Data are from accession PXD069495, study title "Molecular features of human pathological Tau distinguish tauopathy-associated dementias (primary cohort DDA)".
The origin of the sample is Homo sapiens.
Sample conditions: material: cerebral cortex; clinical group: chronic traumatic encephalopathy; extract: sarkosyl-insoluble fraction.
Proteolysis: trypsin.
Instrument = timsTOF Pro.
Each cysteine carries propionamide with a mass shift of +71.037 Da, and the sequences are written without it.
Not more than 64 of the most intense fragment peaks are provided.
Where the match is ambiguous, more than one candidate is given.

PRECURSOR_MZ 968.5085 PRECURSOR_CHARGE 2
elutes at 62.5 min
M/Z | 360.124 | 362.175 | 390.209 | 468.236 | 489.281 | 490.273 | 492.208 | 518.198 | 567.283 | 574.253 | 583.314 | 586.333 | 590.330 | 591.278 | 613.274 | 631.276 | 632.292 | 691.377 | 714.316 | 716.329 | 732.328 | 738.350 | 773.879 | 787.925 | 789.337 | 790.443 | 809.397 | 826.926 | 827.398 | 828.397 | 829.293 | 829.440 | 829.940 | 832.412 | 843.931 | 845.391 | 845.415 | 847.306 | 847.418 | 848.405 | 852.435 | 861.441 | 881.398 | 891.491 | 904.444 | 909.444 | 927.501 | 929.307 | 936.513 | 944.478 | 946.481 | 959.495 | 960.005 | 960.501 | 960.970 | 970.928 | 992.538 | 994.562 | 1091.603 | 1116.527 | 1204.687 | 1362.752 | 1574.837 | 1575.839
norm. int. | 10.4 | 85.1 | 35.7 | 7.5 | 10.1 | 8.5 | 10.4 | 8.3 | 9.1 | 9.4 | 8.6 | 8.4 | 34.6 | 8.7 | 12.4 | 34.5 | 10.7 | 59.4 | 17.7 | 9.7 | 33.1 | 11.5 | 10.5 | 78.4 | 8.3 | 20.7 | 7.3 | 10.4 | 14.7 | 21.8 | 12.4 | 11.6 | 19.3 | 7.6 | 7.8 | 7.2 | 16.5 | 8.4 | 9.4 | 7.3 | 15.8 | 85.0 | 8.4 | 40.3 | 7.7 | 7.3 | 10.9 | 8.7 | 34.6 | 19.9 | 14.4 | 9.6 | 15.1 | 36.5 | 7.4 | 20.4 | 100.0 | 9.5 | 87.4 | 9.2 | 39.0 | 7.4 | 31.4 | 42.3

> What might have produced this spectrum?
TIM(ox)PDGTIVTTVTTVQSR
Estimated probability: 0.99

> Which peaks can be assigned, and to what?
992.538 → y9+
1091.603 → y10+
362.175 → b3+
861.441 → y16++
787.925 → y15++
691.377 → y6+
1575.839 → y15+ isotope
891.491 → y8+
1204.687 → y11+
390.209 → y3+
936.513 → prec-CH4SO++
590.330 → y5+
631.276 → b6+
732.328 → b7+
1574.837 → y15+
790.443 → y7+
944.478 → b9+
829.940 → y16-CH4SO++ isotope
714.316 → b7-H2O+
845.415 → b8+
852.435 → y16-H2O++
960.005 → prec-NH3++
827.398 → b8-H2O+
613.274 → b6-H2O+
829.440 → y16-CH4SO++
360.124 → internal-M(ox)PD
489.281 → y4+
959.495 → prec-H2O++
574.253 → b5+
1362.752 → y13+

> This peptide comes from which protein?
Phospholipid transfer protein C2CD2L (C2CD2L, O14523), residues 438 to 455.

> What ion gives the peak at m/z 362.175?
The peak at m/z 362.175 is assigned to b3+, which represents the first 3 residues (TIM), charge 1+.

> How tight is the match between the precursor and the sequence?
theoretical_mz=968.5064; error=+2.1 ppm.

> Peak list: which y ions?
y3, y4, y5, y6, y7, y8, y9, y10, y11, y13, y15 and y16.